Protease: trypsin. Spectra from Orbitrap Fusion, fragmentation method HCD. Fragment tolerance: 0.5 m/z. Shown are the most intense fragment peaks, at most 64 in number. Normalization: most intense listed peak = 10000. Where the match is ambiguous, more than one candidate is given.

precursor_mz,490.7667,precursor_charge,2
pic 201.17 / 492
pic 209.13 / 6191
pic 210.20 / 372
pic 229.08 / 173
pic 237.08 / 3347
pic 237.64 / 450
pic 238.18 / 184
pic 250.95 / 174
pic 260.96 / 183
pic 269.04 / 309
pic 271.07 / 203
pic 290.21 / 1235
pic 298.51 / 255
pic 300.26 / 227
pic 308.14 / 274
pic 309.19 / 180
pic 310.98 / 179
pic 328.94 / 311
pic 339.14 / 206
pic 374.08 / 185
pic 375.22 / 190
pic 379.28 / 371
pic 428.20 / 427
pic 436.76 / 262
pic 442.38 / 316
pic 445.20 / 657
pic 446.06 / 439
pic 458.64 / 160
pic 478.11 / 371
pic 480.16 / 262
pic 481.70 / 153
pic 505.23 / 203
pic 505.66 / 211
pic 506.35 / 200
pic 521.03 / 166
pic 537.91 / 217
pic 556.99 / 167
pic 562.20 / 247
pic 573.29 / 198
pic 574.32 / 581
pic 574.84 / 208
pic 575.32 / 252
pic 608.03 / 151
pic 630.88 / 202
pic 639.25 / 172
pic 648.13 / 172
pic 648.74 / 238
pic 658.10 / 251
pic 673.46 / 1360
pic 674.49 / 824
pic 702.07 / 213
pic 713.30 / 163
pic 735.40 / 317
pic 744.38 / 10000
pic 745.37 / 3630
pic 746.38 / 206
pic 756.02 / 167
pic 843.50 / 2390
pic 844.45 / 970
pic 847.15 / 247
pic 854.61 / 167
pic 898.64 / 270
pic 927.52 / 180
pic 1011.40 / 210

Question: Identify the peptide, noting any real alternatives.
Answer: HVAVEAGAAR (high, 99%)

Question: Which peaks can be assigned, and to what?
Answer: 209.13 a2+, 237.08 b2+, 290.21 b3-H2O+, 300.26 y3-NH3+, 308.14 b3+, 379.28 a4+, 428.20 y5-NH3+, 445.20 y5+, 574.32 y6+, 673.46 y7+, 735.40 b8+, 744.38 y8+, 745.37 y8+ 13C, 843.50 y9+, 844.45 y9+ 13C

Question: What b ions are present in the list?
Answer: b2, b3 and b8.

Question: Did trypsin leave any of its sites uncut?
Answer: Zero missed sites.

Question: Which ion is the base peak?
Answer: That's y8+ at m/z 744.38, in other words the last 8 residues (AVEAGAAR), charge 1+.

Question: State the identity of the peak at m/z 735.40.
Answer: It is b8+ at m/z 735.40: the first 8 residues (HVAVEAGA), charge 1+.